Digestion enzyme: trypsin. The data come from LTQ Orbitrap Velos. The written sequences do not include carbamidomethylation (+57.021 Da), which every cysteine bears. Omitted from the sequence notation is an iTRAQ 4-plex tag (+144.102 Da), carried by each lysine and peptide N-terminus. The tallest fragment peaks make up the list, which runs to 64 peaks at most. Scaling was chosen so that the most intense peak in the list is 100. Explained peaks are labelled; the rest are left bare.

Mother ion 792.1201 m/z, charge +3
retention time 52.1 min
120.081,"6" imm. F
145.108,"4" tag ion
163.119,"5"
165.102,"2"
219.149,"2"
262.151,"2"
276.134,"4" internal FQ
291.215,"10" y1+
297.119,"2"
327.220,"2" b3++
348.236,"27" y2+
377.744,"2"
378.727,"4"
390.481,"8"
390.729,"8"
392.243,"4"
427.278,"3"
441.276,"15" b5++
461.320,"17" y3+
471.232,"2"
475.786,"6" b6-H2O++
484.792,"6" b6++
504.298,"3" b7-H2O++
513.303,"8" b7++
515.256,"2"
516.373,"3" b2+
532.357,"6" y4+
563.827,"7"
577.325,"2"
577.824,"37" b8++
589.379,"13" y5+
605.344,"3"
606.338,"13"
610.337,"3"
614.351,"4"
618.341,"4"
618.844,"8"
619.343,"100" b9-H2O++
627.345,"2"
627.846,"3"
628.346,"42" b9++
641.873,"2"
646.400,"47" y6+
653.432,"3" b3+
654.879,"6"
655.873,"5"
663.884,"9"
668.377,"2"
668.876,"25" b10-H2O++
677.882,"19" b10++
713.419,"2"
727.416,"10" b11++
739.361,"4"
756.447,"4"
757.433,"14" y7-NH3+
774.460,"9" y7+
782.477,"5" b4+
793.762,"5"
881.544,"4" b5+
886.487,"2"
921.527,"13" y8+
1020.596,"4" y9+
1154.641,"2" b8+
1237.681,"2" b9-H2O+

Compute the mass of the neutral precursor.
With 1.00728 as the proton mass, (m/z − 1.00728) × 3 = 2373.338 Da.

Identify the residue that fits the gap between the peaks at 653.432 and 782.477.
With a residue mass of 129.043, glutamate (E) matches the gap of 129.045.

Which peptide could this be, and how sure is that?
1) VKHEVSGETVVFQGGALGK (confidence 99%)

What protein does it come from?
Proteasome adapter and scaffold protein ECM29 (ECPAS, Q5VYK3), residues 1038 to 1056.